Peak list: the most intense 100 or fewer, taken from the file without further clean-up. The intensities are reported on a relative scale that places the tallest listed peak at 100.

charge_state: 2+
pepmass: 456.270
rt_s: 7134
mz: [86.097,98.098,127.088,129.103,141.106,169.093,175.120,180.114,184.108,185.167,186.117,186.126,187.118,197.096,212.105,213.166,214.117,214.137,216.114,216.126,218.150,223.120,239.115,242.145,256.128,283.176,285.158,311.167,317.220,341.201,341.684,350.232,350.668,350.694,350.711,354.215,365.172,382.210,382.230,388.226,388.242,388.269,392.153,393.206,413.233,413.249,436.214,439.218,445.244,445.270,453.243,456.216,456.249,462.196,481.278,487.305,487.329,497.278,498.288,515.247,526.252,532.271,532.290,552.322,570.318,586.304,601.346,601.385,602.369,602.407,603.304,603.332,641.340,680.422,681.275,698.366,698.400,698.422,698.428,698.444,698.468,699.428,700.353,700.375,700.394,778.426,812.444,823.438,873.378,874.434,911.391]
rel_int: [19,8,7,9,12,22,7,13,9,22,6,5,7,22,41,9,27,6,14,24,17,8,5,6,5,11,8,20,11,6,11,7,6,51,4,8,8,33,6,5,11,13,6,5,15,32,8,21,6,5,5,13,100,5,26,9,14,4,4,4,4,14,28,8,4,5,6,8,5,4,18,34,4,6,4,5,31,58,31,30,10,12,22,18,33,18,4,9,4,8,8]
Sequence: VNPNVAVAK
Estimated probability: 0.99
Chemical formula: C40H70N12O12
Matched intensity: 18%
Bond coverage: 7 of 8
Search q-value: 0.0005
Source protein: Folate receptor alpha L homeolog precursor (folr1.L, Q6GM72)
Protein's organism: Xenopus laevis
Order not shown by the fragments: A8-K9
Fragment ions:
mz,ion
218.15,y(2)
317.22,y(3)
388.24,y(4)
487.33,y(5)
601.39,y(6)
698.42,y(7)
812.44,y(8)
214.12,b(2)
311.17,b(3)
129.10,y(1)-H2O
186.12,y(4)-NH3^2
341.20,y(7)-NH3^2
197.10,b(2)-NH3
186.13,a(2)
283.18,a(3)

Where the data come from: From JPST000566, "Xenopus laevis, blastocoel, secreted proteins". Organism of origin: Xenopus laevis. The enzyme used for digestion was trypsin.